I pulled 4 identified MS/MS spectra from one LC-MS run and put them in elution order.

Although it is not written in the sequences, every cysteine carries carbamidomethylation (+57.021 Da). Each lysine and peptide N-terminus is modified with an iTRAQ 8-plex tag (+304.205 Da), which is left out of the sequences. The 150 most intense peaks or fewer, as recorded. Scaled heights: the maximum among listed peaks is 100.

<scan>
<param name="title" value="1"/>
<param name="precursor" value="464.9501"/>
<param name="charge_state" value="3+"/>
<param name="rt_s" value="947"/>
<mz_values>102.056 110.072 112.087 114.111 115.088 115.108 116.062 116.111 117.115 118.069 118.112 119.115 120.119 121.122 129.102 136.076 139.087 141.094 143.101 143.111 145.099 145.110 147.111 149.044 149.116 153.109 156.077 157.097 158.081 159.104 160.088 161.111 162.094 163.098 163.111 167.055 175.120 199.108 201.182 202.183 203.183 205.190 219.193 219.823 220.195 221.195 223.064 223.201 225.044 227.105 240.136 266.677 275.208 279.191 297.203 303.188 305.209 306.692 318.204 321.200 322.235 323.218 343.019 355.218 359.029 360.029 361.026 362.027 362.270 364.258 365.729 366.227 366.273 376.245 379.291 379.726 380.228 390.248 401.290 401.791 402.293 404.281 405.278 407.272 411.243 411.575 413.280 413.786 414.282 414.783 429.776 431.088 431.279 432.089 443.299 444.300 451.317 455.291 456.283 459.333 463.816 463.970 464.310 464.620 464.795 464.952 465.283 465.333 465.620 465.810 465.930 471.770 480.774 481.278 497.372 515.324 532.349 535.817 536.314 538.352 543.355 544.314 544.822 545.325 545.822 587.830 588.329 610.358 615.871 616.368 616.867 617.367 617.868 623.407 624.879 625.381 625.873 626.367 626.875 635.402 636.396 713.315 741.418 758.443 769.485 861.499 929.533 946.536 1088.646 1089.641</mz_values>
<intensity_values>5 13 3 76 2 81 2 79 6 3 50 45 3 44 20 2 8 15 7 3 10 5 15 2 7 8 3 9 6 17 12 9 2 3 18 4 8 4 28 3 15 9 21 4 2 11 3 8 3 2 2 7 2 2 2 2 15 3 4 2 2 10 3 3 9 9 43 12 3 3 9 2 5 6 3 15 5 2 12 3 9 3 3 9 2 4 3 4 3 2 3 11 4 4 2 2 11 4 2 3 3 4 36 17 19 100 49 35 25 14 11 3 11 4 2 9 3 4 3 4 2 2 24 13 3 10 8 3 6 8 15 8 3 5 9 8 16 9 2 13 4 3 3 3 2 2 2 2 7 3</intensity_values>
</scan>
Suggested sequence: ARPEPSK
Match probability: 90%
Formula: C47[13C]14H105N17[15N]2O17
Theoretical neutral mass: 1391.8346 Da
Precursor mass error: -4.4 ppm
Matched intensity: 43%
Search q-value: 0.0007
From protein: Arp2/3 complex 34 kDa subunit (C7M84_015040, A0A423SRV7)
Fragment ions:
ion	m/z
precursor+++	464.952
reporter	115.108
reporter	116.111
reporter	114.111
reporter	118.112
precursor+++ iso1	465.283
reporter	119.115
reporter	121.122
precursor+++ iso2	465.620
b4++	379.726
cleaved tag	305.209
y3+	635.402
y1+	451.317
b2-NH3+	515.324
b2++	266.677
b1+	376.245
reporter	117.115
b4++ iso1	380.228
E immonium	102.056
y2+	538.352
y3++	318.204
b4-NH3+	741.418
reporter	120.119
b3-NH3++	306.692
b6++	471.770
b2+	532.349
R-NH3 immonium	112.087
b4+	758.443
y5+	861.499

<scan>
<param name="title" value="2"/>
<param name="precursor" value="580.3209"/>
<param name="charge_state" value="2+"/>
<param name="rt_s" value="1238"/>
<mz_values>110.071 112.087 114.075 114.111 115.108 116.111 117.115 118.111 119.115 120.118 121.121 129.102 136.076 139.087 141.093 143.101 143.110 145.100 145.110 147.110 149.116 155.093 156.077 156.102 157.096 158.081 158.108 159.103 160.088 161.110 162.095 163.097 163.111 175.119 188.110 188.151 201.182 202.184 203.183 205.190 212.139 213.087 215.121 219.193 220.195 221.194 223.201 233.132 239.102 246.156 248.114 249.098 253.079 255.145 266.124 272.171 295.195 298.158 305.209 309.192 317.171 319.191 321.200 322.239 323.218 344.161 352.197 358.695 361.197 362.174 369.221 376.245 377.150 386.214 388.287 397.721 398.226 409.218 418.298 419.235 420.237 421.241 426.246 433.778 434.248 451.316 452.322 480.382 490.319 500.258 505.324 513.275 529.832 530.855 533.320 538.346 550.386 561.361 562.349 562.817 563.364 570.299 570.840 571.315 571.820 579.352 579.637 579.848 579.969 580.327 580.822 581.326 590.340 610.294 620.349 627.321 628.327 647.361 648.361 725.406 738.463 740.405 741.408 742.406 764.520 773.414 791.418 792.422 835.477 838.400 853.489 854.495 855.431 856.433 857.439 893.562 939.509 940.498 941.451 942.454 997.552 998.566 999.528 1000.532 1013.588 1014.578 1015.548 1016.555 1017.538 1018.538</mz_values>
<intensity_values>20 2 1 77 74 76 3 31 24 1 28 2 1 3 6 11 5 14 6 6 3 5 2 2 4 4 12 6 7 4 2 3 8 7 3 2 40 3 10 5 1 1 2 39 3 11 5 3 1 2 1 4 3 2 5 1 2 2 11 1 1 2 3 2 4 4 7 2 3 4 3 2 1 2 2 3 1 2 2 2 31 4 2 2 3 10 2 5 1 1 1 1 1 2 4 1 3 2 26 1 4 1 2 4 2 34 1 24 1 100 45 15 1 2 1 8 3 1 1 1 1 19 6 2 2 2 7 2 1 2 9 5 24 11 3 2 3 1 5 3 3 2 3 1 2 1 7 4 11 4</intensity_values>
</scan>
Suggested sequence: DIGGSGPPR
Match probability: 99%
Formula: C42[13C]7H82N15[15N]O16
Theoretical neutral mass: 1158.6300 Da
Precursor mass error: -2.4 ppm
Matched intensity: 41%
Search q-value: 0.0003
From protein: RNA helicase (C7M84_006115, A0A3R7PL42)
Fragment ions:
ion	m/z
reporter	114.111
reporter	116.111
reporter	115.108
b1+	420.237
reporter	118.111
reporter	121.121
a3+	562.349
reporter	119.115
y8+	740.405
cleaved tag	305.209
y7+	627.321
y1+	175.119
y3-NH3+	352.197
b6+	791.418
y8+ iso1	741.408
b1+ iso1	421.241
b2+	533.320
precursor-H2O++	571.315
reporter	117.115
y7+ iso1	628.327
y3+	369.221
y2-NH3+	255.145
R-NH3 immonium	112.087
precursor-H2O++ iso1	571.820
y4-NH3+	409.218
b6+ iso1	792.422
y4+	426.246
y8+ iso2	742.406
b6-H2O+	773.414
y7-NH3+	610.294
reporter	120.118
y5+	513.275
b4+	647.361
y6+	570.299
y2+	272.171
a2+	505.324
b3+	590.340

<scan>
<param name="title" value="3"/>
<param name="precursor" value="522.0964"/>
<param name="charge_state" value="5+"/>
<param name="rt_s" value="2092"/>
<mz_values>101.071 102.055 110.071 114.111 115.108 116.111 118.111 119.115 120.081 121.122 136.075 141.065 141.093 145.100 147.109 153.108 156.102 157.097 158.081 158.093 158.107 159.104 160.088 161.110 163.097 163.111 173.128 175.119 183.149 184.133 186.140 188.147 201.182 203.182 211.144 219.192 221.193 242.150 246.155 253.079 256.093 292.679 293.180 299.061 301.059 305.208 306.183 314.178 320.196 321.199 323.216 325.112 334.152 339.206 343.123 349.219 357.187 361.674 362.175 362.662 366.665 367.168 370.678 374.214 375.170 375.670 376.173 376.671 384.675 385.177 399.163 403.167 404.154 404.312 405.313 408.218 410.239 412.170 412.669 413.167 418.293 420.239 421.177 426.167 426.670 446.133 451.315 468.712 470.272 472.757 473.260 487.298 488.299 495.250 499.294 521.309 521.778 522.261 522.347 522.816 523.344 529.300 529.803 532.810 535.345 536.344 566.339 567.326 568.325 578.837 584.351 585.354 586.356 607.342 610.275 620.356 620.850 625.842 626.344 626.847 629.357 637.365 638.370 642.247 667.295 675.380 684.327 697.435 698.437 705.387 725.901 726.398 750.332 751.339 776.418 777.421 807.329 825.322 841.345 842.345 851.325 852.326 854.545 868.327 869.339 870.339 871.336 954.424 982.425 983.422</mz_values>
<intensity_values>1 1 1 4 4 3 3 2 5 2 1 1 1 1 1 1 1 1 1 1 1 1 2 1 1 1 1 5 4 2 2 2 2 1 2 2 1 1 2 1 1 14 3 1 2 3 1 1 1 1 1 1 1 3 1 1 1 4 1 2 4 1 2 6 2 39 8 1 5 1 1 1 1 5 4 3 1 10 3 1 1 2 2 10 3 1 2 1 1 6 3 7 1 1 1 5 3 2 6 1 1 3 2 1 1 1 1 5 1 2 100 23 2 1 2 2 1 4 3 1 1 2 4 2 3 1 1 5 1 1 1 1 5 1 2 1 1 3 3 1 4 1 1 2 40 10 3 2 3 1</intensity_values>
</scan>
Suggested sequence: DVRPGDIVTVGECRPLSK
Match probability: 90%
Formula: C98[13C]14H192N32[15N]2O34S
Theoretical neutral mass: 2605.4471 Da
Precursor mass error: -0.6 ppm
Matched intensity: 10%
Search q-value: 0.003
From protein: Small ribosomal subunit protein uS17 (C7M84_009445, A0A423T6V0)
Fragment ions:
ion	m/z
b6++	472.757
y8++	625.842
reporter	115.108
reporter	114.111
reporter	118.111
reporter	116.111
b7++	529.300
y8++ iso1	626.344
b6++ iso1	473.260
y1+	451.315
reporter	119.115
reporter	121.122
b9-H2O++	620.356
b1+	420.239
b8++	578.837
b7++ iso1	529.803
b9++	629.357
y10++	725.901
y6++	532.810
y10++ iso1	726.398
y9++	675.380
b9-NH3++	620.850
y8++ iso2	626.847
E immonium	102.055

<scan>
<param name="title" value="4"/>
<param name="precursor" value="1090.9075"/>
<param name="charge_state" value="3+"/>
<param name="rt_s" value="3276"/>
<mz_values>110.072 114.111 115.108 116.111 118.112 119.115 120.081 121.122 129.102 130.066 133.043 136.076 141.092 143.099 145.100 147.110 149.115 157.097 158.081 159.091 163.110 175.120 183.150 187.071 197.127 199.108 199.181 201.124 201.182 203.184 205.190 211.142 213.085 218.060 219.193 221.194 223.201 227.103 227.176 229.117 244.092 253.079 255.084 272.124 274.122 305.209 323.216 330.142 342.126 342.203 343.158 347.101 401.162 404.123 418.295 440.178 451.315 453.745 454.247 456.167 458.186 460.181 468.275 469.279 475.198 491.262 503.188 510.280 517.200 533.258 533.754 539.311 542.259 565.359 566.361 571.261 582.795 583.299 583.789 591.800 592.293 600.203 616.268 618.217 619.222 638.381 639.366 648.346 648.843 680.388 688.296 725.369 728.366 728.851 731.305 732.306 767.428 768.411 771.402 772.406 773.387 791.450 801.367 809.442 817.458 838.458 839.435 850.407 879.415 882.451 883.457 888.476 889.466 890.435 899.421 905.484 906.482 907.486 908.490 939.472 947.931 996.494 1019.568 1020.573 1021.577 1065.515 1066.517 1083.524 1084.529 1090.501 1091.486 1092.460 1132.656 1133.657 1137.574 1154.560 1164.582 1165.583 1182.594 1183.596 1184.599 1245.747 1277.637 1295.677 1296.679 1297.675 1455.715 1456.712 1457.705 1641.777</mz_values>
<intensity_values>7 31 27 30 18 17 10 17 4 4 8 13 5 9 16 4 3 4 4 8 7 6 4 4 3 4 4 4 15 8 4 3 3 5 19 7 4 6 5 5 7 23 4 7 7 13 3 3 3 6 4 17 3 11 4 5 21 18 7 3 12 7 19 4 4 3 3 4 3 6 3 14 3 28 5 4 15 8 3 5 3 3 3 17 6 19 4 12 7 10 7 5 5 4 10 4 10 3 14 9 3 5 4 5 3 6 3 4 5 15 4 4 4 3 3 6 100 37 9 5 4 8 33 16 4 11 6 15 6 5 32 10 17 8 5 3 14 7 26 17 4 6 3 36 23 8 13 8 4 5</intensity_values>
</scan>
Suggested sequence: YAVEDGGSVLCGEGVDLLILPEDNK
Match probability: 99%
Formula: C129[13C]14H232N34[15N]2O48S
Theoretical neutral mass: 3269.6951 Da
Precursor mass error: +1.7 ppm
Matched intensity: 63%
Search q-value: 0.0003
Fragment ions:
ion	m/z
y5+	906.482
y5+ iso1	907.486
b10+	1295.677
y6+	1019.568
reporter	114.111
reporter	116.111
y2+	565.359
reporter	115.108
b9+	1182.594
b10+ iso1	1296.679
y1+	451.315
b3+	638.381
b1+	468.275
y5++	453.745
reporter	118.112
int. CGE	347.101
y7+	1132.656
reporter	119.115
reporter	121.122
b9+ iso1	1183.596
y6+ iso1	1020.573
b8+	1083.524
b5+	882.451
b9-H2O+	1164.582
b2+	539.311
Y immonium	136.076
b11+	1455.715
int. CGEG	404.123
b8-H2O+	1065.515
b4+	767.428
y3+	680.388
y5+ iso2	908.490
b10+ iso2	1297.675
C(cam) immonium	133.043
y7+ iso1	1133.657
b11+ iso1	1456.712
b7+	996.494
int. GVD	272.124
int. GEG	244.092
int. LC	274.122
y5++ iso1	454.247
b9-H2O+ iso1	1165.583
b8-H2O+ iso1	1066.517
int. PE	227.103
int. DLL	342.203
y8+	1245.747
b8+ iso1	1084.529
int. LL	227.176
int. CG	218.060
y2+ iso1	566.361
b13+	1641.777
b6+	939.472
int. VE	229.117
b9+ iso2	1184.599
int. GE	187.071
int. LL-CO	199.181
int. PE-CO	199.108
y6+ iso2	1021.577
y5-NH3+	889.466
int. GV-CO	129.102
int. GV	157.097
b5+ iso1	883.457
int. LP-CO	183.150
int. VE-CO	201.124
b11+ iso2	1457.705
b1+ iso1	469.279
y5-H2O+	888.476
int. GEGV	343.158
int. LP	211.142

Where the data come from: The sample analysed here came from Penaeus vannamei. The sample: material: hepatopancreas; treatment: white spot syndrome virus infection; time: 12 h post infection. Protease used: trypsin. Note that the instrument was Q Exactive HF.